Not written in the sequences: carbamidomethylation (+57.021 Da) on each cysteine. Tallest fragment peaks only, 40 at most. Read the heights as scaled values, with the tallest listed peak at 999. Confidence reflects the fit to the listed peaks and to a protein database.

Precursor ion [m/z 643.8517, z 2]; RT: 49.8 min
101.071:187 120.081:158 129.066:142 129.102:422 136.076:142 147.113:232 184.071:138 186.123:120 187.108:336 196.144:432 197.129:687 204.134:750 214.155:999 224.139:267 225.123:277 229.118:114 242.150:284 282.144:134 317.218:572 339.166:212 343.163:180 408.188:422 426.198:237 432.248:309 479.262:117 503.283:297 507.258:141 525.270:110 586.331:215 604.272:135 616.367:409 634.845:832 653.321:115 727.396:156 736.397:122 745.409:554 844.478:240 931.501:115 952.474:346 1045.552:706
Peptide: QLGGSVELADIGK
Match confidence: near certain
Runners-up: none
Modifications: none
Molecular formula: C55H95N15O20
Monoisotopic mass: 1285.6878 Da
Mass error: +0.8 ppm
Bonds covered: 10 of 12
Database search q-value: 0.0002
Order taken from the database: Q1-L2
Labelled peaks: 147.11 = y(1), 204.13 = y(2), 317.22 = y(3), 432.25 = y(4), 503.28 = y(5), 616.37 = y(6), 745.41 = y(7), 844.48 = y(8), 931.50 = y(9), 1045.55 = y(11), 242.15 = b(2), 129.10 = y(1)-H2O, 186.12 = y(2)-H2O, 187.11 = y(2)-NH3, 727.40 = y(7)-H2O, 224.14 = b(2)-H2O, 225.12 = b(2)-NH3, 282.14 = b(3)-NH3, 339.17 = b(4)-NH3, 426.20 = b(5)-NH3, 525.27 = b(6)-NH3, 653.32 = b(7)-H2O, 952.47 = b(10)-H2O, 101.07 = a(1), 214.16 = a(2), 634.85 = prec-H2O^2, 229.12 = int VE

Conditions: Derived from Felis catus. Recorded for this sample: strain: domestic short hair; material: kidney; health: AA amyloidosis with renal failure; setting: animal shelter. The digesting enzyme was trypsin. Tandem mass spectra were obtained on Q Exactive by means of HCD fragmentation.